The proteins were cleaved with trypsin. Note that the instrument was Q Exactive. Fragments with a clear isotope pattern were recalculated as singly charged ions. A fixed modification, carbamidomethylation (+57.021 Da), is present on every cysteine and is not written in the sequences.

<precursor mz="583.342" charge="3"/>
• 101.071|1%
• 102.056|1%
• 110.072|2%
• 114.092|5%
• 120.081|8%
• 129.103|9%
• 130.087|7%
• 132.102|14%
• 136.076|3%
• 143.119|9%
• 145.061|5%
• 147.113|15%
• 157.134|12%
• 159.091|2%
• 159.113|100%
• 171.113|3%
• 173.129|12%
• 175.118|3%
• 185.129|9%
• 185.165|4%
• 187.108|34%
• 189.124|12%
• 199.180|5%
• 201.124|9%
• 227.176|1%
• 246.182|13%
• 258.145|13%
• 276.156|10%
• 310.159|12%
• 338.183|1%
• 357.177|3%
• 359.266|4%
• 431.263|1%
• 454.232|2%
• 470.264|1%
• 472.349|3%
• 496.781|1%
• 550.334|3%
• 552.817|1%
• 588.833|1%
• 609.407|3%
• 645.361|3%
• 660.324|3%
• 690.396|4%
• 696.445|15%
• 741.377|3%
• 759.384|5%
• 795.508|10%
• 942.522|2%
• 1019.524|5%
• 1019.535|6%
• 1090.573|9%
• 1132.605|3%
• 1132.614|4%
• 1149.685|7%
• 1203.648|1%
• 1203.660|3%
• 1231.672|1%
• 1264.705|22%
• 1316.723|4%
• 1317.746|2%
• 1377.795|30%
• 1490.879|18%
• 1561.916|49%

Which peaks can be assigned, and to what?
{"a2": 159.113, "y12": 1561.916, "b2": 187.108, "y10": 1377.795, "y9": 1264.705, "y11": 1490.879, "y1": 147.113, "y6": 696.445, "b3": 258.145, "y2": 246.182, "AL-CO internal": 157.134, "y7": 795.508, "AL internal": 185.129, "y1-H2O": 129.103, "VA-CO internal": 143.119, "y1-NH3": 130.087, "y8": 1149.685, "LL-CO internal": 199.180, "y3": 359.266, "VA internal": 171.113, "y5": 609.407, "y4": 472.349, "Imm-H": 110.072, "LL internal": 227.176, "SHL internal": 338.183}

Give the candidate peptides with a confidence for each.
{"SVALLDK(+226.08)VSHLIVK": "highly likely"}